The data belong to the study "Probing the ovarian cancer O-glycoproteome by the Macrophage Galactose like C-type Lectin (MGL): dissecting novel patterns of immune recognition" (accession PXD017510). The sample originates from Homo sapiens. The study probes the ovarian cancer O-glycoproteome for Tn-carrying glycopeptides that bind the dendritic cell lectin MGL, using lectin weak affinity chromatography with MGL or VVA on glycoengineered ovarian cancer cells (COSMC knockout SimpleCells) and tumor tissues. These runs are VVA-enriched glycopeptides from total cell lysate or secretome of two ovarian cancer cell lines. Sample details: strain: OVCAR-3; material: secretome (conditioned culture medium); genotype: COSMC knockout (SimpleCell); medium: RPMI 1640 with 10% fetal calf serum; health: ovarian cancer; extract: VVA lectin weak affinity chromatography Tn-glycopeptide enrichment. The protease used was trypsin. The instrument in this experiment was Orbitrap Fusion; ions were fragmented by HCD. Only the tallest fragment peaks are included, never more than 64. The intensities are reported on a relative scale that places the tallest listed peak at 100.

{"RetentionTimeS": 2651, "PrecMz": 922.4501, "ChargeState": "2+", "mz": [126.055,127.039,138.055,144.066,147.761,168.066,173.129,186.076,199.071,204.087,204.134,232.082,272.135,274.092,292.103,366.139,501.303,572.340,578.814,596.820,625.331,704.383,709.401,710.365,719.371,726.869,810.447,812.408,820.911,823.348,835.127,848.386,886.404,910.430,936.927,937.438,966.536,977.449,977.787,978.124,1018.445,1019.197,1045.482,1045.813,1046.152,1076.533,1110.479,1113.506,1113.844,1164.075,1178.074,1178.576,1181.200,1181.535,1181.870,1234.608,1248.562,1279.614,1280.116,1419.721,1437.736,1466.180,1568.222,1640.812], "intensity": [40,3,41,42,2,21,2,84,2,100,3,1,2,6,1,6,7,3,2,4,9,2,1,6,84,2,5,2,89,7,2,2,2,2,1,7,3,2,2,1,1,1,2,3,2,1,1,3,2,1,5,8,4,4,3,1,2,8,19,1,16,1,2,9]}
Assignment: S(hexnac)T(hexnac)GPEGVTHAPSLGK
Confidence: uncertain
Competing matches: none in contention
Interpreted peaks: 204.134 [y2]; 501.303 [y5]; 572.340 [y6]; 596.820 [y12^2]; 625.331 [y13^2]; 709.401 [y7]; 810.447 [y8]; 966.536 [y10]